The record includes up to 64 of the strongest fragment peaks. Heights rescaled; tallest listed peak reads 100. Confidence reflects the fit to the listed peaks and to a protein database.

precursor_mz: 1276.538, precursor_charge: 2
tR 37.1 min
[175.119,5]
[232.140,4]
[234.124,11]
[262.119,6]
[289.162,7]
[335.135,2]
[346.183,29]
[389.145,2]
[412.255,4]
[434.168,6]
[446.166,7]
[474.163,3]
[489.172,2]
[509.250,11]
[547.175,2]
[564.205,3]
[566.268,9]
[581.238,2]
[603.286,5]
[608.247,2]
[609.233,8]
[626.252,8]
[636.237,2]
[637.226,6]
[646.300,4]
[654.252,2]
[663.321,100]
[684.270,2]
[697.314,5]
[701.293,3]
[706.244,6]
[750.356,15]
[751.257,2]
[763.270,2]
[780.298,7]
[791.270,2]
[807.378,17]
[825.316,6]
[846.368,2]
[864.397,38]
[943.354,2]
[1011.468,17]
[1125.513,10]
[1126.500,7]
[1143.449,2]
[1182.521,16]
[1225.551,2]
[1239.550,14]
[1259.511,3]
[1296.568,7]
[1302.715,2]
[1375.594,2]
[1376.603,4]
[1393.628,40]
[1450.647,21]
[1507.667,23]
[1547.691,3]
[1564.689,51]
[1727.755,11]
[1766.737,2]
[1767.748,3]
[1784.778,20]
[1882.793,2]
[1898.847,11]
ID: GFGD[+57.0215]GYNGYGGGPGGGNFGGSPGYGGGR
Posterior probability: 0.45
Runners-up: [+57.0215]-GFGDGYNGYGGGPGGGNFGGSPGYGGGR (0.10)
Too few site-determining ions to place the modification firmly.
Neutral mass: 2551.061 Da
Peak identities (best match): y1 (175.12), y2 (232.14), a3 (234.12), b3 (262.12), y3 (289.16), internal GYN (335.14), y4 (346.18), b4 (434.17), y5 (509.25), y6 (566.27), b6-H2O (636.24), y7-NH3 (646.30), b6 (654.25), y7 (663.32), y16++ (697.31), y8 (750.36), y9 (807.38), b8 (825.32), y10 (864.40), y11 (1011.47), y12 (1125.51), y13 (1182.52), y14 (1239.55), y15 (1296.57), y16-NH3 (1376.60), y16 (1393.63), y17 (1450.65), y18 (1507.67), y19 (1564.69), y20 (1727.76), y21-NH3 (1767.75), y21 (1784.78)

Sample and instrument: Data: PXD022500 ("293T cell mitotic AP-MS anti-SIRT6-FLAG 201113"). This sample is of Homo sapiens origin. Sample details: strain: HEK293T; material: cells; treatment: paclitaxel (mitotic arrest); time: mitosis; medium: DMEM with 10% fetal bovine serum; extract: anti-FLAG immunoprecipitation, in-gel digest. The proteins underwent trypsin digestion. The instrument in this experiment was Q Exactive HF; ions were fragmented by HCD.